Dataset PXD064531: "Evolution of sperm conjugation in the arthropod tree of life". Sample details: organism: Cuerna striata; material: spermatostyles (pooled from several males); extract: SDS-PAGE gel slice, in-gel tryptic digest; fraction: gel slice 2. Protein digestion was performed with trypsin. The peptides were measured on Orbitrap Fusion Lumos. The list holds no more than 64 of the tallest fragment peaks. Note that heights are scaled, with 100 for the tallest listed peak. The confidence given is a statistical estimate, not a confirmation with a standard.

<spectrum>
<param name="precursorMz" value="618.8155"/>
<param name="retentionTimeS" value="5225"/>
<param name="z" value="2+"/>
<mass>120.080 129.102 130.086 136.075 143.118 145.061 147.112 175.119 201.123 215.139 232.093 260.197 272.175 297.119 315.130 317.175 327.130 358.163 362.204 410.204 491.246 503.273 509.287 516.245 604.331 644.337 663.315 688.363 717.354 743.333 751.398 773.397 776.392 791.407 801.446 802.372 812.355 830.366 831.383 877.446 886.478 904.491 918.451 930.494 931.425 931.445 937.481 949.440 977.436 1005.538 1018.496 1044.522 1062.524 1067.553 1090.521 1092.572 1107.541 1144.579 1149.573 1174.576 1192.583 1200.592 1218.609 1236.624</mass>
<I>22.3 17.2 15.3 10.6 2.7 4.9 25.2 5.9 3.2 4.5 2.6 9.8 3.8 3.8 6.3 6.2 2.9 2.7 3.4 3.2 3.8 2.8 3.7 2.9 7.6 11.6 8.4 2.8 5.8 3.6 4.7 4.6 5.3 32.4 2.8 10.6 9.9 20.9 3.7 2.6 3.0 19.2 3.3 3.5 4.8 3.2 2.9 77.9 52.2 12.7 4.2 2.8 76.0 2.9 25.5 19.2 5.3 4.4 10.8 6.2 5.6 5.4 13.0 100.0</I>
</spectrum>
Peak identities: none
Interpretation: no reliable match
Observed mass: 1235.616 Da